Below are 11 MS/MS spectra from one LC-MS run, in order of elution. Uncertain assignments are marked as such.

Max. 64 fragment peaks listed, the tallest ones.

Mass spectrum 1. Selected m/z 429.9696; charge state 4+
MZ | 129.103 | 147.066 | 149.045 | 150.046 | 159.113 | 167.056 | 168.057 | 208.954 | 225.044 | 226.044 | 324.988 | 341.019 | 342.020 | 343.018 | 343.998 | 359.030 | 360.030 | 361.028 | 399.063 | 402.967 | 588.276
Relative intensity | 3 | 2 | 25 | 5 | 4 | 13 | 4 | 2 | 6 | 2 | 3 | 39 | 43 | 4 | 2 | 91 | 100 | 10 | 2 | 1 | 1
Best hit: SVLKNPDSQSQDKDR
Confidence in the match: 60%
Measured neutral mass: 1715.849 Da
Fragment matches: a2+ at 159.113 | y10++ at 588.276

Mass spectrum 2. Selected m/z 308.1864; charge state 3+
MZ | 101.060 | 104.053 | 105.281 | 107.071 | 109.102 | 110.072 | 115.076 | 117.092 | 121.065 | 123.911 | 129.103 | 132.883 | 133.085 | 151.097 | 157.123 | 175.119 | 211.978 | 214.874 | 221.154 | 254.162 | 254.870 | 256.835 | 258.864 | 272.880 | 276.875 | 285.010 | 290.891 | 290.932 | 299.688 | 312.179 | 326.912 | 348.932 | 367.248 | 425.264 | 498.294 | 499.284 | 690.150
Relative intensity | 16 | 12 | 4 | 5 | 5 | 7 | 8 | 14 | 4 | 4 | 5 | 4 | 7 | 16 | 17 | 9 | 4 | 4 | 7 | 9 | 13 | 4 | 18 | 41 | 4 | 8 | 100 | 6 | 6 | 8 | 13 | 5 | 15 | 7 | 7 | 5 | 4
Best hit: RPIMIHR
Confidence in the match: 99%
Modifications: none | Cleavages seen: 5 of 6 | Organism: Saccharomyces cerevisiae | Measured neutral mass: 921.537 Da
Fragment matches: M immonium at 104.053 | H immonium at 110.072 | y1+ at 175.119 | b2+ at 254.162 | y2+ at 312.179 | b3+ at 367.248 | y3+ at 425.264 | b4+ at 498.294

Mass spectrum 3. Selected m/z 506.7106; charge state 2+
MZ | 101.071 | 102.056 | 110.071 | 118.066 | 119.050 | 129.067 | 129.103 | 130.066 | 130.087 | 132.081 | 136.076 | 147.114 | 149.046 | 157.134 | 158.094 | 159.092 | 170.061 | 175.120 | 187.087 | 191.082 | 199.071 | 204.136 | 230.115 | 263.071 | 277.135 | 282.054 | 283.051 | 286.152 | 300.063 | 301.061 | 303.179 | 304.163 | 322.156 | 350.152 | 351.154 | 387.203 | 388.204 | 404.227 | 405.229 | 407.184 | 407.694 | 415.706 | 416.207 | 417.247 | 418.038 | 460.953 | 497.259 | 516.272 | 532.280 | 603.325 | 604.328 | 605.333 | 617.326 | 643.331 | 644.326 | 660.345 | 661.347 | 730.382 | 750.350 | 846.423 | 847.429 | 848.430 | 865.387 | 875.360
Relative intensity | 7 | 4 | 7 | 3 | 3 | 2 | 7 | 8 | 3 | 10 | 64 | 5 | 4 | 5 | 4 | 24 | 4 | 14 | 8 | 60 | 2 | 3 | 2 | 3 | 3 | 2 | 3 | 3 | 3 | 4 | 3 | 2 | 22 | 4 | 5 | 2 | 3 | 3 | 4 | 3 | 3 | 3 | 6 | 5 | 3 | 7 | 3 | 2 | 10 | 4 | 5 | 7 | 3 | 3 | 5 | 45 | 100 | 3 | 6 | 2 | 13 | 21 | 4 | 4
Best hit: M[Oxidation]DSMDLER
Confidence in the match: 90%
Modifications: oxidation on M1 | Cleavages seen: 6 of 7 | Organism: Saccharomyces cerevisiae | Measured neutral mass: 1011.407 Da
Fragment matches: E immonium at 102.056 | y1-NH3+ at 158.094 | y1+ at 175.120 | b2-CH4SO+ at 199.071 | b2+ at 263.071 | y2-H2O+ at 286.152 | y2+ at 304.163 | y3+ at 417.247 | y4+ at 532.280 | y6+ at 750.350 | y7+ at 865.387
Looks chimeric with: YWGAQTQR (2+, m/z 505.25): y2+ at 303.179 | b2+ at 350.152 | y3+ at 404.227 | y5+ at 603.325 | y6+ at 660.345 | y7+ at 846.423

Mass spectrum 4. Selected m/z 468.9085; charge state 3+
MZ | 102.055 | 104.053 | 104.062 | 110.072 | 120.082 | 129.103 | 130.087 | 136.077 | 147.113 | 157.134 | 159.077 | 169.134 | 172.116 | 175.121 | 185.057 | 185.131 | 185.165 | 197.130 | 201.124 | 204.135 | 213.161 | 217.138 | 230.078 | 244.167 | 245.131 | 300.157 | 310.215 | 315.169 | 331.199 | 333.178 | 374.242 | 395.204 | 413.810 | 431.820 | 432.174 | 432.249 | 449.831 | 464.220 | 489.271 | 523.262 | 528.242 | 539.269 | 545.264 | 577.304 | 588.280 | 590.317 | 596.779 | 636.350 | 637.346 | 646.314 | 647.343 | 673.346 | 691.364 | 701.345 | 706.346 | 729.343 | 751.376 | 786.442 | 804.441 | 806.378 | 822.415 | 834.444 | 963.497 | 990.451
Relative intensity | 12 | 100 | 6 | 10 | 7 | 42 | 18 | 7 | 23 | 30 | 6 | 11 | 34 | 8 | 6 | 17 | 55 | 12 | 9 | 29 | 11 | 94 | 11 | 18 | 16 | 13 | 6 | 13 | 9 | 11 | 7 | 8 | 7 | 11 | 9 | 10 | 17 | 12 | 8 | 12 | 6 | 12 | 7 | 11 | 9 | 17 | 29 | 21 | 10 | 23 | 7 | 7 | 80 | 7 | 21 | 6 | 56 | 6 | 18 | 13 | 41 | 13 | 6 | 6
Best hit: IVDNEKELMEGK
Confidence in the match: 99%
Modifications: none | Cleavages seen: 10 of 11 | Organism: Saccharomyces cerevisiae | Measured neutral mass: 1403.704 Da
Fragment matches: E immonium at 102.055 | M immonium at 104.053 | y1-H2O+ at 129.103 | y1-NH3+ at 130.087 | y1+ at 147.113 | a2+ at 185.165 | y2+ at 204.135 | b2+ at 213.161 | y3-H2O+ at 315.169 | y3+ at 333.178 | y4+ at 464.220 | y9++ at 539.269 | y5+ at 577.304 | y10++ at 596.779 | y11++ at 646.314 | y6+ at 706.346 | y7+ at 834.444

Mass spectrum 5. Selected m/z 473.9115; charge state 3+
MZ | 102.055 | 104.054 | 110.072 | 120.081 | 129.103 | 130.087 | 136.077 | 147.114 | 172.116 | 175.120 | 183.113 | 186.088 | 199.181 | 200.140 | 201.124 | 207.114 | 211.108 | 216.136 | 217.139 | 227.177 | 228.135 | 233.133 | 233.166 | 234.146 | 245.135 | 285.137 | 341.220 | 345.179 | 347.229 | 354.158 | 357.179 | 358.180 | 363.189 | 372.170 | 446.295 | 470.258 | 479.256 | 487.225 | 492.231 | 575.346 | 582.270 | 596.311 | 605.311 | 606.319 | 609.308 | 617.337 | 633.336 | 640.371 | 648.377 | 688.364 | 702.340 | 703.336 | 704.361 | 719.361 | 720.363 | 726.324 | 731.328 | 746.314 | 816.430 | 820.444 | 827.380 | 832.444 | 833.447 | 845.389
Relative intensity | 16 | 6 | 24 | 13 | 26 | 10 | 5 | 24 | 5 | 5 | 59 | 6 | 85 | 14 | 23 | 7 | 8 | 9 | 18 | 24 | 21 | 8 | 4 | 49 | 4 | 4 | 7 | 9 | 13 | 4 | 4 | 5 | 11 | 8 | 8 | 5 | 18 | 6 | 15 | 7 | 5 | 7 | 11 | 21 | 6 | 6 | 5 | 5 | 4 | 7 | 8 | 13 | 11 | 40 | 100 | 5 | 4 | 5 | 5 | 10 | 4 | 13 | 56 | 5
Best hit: EVSFHGSTEVLSK
Confidence in the match: 99%
Modifications: none | Cleavages seen: 8 of 12 | Organism: Saccharomyces cerevisiae | Measured neutral mass: 1418.713 Da
Fragment matches: a1+ at 102.055 | H immonium at 110.072 | F immonium at 120.081 | y1-H2O+ at 129.103 | y1-NH3+ at 130.087 | y1+ at 147.114 | a2+ at 201.124 | b2-H2O+ at 211.108 | y2-H2O+ at 216.136 | y2+ at 234.146 | y3+ at 347.229 | int. SFH-H2O at 354.158 | int. SFH at 372.170 | y4+ at 446.295 | y9-H2O++ at 470.258 | y9++ at 479.256 | y5+ at 575.346 | b5-H2O+ at 582.270 | y11++ at 596.311 | b7-H2O+ at 726.324 | y8+ at 820.444 | b8-H2O+ at 827.380 | b8+ at 845.389
Looks chimeric with: ILNIEESK (2+, m/z 473.27): b2+ at 227.177 | b3+ at 341.220 | y3+ at 363.189 | y4+ at 492.231 | y6+ at 719.361 | y7+ at 832.444

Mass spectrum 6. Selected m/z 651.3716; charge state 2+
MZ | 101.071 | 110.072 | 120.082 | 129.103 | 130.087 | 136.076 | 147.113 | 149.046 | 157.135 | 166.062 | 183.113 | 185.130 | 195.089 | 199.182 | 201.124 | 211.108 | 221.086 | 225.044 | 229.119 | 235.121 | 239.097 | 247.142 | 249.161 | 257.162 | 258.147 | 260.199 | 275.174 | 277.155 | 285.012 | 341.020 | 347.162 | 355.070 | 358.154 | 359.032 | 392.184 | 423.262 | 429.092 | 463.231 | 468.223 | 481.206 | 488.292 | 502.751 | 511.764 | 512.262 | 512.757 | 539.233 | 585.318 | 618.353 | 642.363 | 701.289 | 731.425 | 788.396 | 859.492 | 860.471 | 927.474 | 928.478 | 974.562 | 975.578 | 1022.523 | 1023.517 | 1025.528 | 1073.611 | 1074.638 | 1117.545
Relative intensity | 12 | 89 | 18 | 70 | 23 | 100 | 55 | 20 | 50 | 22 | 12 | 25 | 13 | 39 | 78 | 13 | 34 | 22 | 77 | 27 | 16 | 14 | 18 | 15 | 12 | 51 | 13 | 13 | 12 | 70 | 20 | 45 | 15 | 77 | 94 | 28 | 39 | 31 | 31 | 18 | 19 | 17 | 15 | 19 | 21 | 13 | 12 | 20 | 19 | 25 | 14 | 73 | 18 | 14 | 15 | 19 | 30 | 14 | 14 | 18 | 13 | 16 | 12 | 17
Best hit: EVVDKLTELQK
Confidence in the match: 99%
Modifications: none | Cleavages seen: 6 of 10 | Organism: Saccharomyces cerevisiae | Measured neutral mass: 1300.729 Da
Fragment matches: Q immonium at 101.071 | y1-H2O+ at 129.103 | y1-NH3+ at 130.087 | y1+ at 147.113 | a2+ at 201.124 | b2-H2O+ at 211.108 | b2+ at 229.119 | y2-H2O+ at 257.162 | y2-NH3+ at 258.147 | y2+ at 275.174 | b5-H2O++ at 277.155 | y5+ at 618.353 | p-H2O++ at 642.363 | y6+ at 731.425 | y8+ at 974.562 | y9+ at 1073.611

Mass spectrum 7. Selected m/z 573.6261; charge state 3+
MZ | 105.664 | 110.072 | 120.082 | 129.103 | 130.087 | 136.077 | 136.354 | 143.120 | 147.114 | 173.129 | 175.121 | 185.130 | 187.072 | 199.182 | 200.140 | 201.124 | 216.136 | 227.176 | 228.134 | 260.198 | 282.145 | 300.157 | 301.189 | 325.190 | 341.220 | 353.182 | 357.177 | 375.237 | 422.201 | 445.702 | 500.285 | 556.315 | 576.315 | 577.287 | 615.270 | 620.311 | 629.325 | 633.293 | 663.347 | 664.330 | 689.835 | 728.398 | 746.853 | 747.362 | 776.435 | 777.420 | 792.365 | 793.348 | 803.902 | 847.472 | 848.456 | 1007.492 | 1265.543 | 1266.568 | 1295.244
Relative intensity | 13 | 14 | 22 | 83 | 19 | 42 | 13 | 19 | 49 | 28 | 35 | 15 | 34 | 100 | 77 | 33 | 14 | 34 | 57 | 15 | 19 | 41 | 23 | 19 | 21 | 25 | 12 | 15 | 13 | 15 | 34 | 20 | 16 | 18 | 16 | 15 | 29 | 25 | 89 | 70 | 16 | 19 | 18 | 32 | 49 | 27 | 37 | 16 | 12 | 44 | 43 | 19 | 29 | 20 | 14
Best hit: ILNIEESKGDLNMDK
Confidence in the match: 99%
Modifications: none | Cleavages seen: 7 of 14 | Organism: Saccharomyces cerevisiae | Measured neutral mass: 1717.856 Da
Fragment matches: y1-H2O+ at 129.103 | y1-NH3+ at 130.087 | y1+ at 147.114 | a2+ at 199.182 | b2+ at 227.176 | b3+ at 341.220 | int. NIE at 357.177 | y5+ at 620.311 | y11++ at 633.293 | y12++ at 689.835 | y13++ at 746.853 | y7+ at 792.365 | y9+ at 1007.492

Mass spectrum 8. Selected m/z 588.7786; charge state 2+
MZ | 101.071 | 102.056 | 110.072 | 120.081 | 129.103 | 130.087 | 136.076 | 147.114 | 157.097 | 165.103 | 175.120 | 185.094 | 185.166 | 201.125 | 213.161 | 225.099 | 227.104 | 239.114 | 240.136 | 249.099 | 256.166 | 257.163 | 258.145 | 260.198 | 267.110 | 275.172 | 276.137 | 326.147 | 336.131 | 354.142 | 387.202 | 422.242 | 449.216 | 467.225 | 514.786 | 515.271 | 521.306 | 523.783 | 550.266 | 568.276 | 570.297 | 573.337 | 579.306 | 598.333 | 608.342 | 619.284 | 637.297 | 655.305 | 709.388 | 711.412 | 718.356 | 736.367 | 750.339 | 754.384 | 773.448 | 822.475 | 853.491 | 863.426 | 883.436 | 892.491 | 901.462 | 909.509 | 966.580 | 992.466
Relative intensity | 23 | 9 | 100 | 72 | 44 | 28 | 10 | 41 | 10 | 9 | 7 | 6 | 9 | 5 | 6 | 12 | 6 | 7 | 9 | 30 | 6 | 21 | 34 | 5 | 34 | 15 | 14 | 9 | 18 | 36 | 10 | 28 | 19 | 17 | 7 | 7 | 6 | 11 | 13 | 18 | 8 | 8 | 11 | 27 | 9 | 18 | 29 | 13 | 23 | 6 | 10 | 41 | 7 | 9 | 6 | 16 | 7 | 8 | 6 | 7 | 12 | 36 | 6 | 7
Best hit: SPELDMDELK
Confidence in the match: 90%
Modifications: none | Cleavages seen: 5 of 9 | Organism: Saccharomyces cerevisiae | Measured neutral mass: 1175.543 Da
Fragment matches: E immonium at 102.056 | y1-H2O+ at 129.103 | y1-NH3+ at 130.087 | y1+ at 147.114 | a2+ at 157.097 | b2+ at 185.094 | y2+ at 260.198 | y6+ at 750.339 | y7+ at 863.426 | y8+ at 992.466

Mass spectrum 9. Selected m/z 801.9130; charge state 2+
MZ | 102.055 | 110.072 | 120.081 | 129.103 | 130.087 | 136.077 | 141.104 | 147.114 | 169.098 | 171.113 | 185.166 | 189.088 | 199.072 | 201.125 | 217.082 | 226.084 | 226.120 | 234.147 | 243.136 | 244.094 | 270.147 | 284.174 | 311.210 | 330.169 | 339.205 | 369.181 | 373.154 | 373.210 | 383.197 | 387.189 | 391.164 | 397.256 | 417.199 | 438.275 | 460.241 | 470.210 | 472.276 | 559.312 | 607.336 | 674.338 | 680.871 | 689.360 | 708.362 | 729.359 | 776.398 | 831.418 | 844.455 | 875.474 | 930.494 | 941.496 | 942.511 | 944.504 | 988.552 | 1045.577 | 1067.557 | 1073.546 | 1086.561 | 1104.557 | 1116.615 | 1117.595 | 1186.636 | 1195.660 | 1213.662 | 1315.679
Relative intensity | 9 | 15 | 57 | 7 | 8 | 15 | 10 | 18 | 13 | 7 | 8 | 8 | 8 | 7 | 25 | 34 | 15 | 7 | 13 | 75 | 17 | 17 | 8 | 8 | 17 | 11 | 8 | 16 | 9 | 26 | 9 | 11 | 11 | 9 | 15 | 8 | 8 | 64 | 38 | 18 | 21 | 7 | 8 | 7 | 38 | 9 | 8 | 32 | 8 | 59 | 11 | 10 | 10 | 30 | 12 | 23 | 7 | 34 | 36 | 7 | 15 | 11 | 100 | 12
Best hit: SSLEIELEELSPEK
Confidence in the match: 90%
Modifications: none | Cleavages seen: 8 of 13 | Organism: Saccharomyces cerevisiae | Measured neutral mass: 1601.811 Da
Fragment matches: E immonium at 102.055 | y1-H2O+ at 129.103 | y1-NH3+ at 130.087 | y1+ at 147.114 | b3-H2O+ at 270.147 | y3+ at 373.210 | b4+ at 417.199 | y4+ at 460.241 | y7+ at 831.418 | y8+ at 944.504 | y9+ at 1073.546 | y10+ at 1186.636 | y11+ at 1315.679

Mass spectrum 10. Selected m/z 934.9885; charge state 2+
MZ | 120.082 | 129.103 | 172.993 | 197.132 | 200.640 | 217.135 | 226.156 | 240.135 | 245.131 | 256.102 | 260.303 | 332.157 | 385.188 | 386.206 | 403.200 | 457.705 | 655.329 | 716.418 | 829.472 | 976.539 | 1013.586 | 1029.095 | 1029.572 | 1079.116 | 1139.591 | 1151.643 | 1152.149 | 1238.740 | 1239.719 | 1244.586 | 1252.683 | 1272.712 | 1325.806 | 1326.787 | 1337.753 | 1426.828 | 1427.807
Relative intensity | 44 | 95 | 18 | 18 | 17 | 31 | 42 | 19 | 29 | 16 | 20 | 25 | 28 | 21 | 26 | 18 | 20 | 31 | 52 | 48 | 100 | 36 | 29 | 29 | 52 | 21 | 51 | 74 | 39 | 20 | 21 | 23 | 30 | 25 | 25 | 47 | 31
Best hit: DVPFSAIYFPTYAHLK
Confidence in the match: 90%
Modifications: none | Cleavages seen: 4 of 15 | Organism: Saccharomyces cerevisiae | Measured neutral mass: 1867.962 Da
Fragment matches: F immonium at 120.082 | y1-H2O+ at 129.103 | y7+ at 829.472 | y8+ at 976.539 | y9+ at 1139.591 | y10+ at 1252.683

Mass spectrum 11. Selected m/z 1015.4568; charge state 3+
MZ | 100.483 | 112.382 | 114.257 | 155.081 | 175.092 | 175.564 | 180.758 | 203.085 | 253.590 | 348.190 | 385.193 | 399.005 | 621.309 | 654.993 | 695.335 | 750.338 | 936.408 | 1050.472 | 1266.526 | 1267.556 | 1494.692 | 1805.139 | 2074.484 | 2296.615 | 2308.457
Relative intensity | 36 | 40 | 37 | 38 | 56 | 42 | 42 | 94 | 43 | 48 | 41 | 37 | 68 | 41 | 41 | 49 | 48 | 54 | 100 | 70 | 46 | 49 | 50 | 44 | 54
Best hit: AMVTQYGMSDDVGPVNLSENWESWSNK
Confidence in the match: 90%
Modifications: none | Cleavages seen: 7 of 26 | Organism: Saccharomyces cerevisiae | Measured neutral mass: 3043.349 Da
Fragment matches: int. GP at 155.081 | a2+ at 175.092 | b2+ at 203.085 | y3+ at 348.190 | b4-H2O+ at 385.193 | y5+ at 621.309 | y6+ at 750.338 | y7+ at 936.408 | y8+ at 1050.472 | y10+ at 1266.526

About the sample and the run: The sample analysed here came from Saccharomyces cerevisiae. Experimental condition: material: mitochondria; genotype: wild type; method: Orbitrap Exploris 480, DDA positive mode. Digested with trypsin. Fragmentation mode: HCD.